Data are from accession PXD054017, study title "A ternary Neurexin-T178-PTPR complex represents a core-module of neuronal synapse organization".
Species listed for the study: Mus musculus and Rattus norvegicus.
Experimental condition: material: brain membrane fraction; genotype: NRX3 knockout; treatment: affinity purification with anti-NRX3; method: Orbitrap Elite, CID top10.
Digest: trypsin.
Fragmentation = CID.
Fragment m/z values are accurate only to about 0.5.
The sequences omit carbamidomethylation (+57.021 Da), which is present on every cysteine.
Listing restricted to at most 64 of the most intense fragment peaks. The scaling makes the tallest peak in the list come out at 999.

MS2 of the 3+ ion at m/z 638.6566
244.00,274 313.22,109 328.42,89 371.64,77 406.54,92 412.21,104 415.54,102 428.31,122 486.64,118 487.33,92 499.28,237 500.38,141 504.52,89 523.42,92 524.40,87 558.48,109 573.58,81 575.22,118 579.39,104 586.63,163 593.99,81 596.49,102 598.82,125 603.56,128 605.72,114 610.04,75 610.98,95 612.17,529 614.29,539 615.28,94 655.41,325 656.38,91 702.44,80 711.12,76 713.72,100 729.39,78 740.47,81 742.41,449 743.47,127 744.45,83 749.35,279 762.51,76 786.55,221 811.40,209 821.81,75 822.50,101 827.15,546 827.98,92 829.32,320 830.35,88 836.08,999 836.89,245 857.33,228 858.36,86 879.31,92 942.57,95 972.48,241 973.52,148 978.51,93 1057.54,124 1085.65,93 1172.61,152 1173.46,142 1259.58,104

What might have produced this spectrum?
1. RSPSADQSLDDSPSKVPK [confident]

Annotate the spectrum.
m/z 836.08: y16++ or b16++
m/z 827.15: b16-H2O++ or y16-H2O++
m/z 614.29: b6
m/z 742.41: y7 or b7
m/z 655.41: y6
m/z 829.32: b8
m/z 244.00: b2 or y2
m/z 972.48: y9
m/z 499.28: b5
m/z 857.33: y8
m/z 786.55: b15++
m/z 811.40: b8-H2O
m/z 1172.61: y11 or b11
m/z 973.52: y9 M+1
m/z 1057.54: b10
m/z 428.31: b4
m/z 486.64: y9++
m/z 313.22: a3
m/z 558.48: y5
m/z 1259.58: b12
m/z 942.57: b9
m/z 615.28: b6 M+1
m/z 1085.65: y10
m/z 879.31: y17++
m/z 656.38: y6 M+1
m/z 328.42: y6++
m/z 830.35: b8 M+1
m/z 858.36: y8 M+1

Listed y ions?
y5, y6, y8, y9, y10 and y17.